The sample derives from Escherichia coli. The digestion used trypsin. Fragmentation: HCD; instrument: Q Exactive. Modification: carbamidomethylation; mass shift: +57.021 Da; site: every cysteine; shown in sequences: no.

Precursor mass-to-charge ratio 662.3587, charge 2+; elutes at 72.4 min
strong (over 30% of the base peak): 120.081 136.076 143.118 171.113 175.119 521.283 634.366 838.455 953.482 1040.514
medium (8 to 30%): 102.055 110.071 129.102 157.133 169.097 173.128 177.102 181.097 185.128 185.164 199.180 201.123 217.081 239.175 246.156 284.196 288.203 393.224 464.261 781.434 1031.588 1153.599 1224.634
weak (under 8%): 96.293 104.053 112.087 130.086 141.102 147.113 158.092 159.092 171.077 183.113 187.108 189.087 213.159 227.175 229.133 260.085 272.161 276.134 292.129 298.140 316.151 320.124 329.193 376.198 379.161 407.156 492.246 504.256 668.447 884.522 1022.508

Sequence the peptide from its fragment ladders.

The precursor m/z of 662.3587 at charge 2+ translates to a neutral mass of 1322.703 Da.

For the y series, read from the C-terminus and start from water plus a proton (19.018):
y1 175.119: +156.101 = R
y2 246.156: +71.037 = A
y3 393.224: +147.068 = F
y4 464.261: +71.037 = A
y5 521.283: +57.022 = G
y6 634.366: +113.083 = L/I
y7 781.434: +147.068 = F
y8 838.455: +57.021 = G
y9 953.482: +115.027 = D
y10 1040.514: +87.032 = S
y11 1153.599: +113.085 = L/I
y12 1224.634: +71.035 = A
End of the y ladder to MH+: 99.08 = V

With a proton (1.007) as the starting point, the b ladder from the N-terminus reads:
b2 171.113: +170.106 = a gap, perhaps A + V, or G + L/I
b3 284.196: +113.083 = L/I

Peptide: VALSDGFLGAFAR | calculated mass: 1322.698 Da. The steps do not tell L from I, so the letters chosen there are not shown by the ladders.

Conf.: 0.99
Labelled peaks:
| m/z | ion |
|---|---|
| 112.087 | imm. R-NH3 |
| 120.081 | imm. F |
| 143.118 | a2 |
| 157.133 | int(AL-CO) |
| 158.092 | y1-NH3 |
| 171.113 | b2 |
| 173.128 | int(LS-CO) |
| 175.119 | y1 |
| 183.113 | int(LS-H2O) |
| 185.128 | int(AL) |
| 201.123 | int(LS) |
| 246.156 | y2 |
| 260.085 | int(SDG) |
| 272.161 | int(ALS) |
| 276.134 | int(GAF) |
| 284.196 | b3 |
| 298.140 | int(LSD-H2O) |
| 316.151 | int(LSD) |
| 320.124 | int(DGF) |
| 376.198 | y3-NH3 |
| 393.224 | y3 |
| 407.156 | int(SDGF) |
| 464.261 | y4 |
| 504.256 | y5-NH3 |
| 521.283 | y5 |
| 634.366 | y6 |
| 781.434 | y7 |
| 838.455 | y8 |
| 953.482 | y9 |
| 1022.508 | y10-H2O |
| 1040.514 | y10 |
| 1153.599 | y11 |
| 1224.634 | y12 |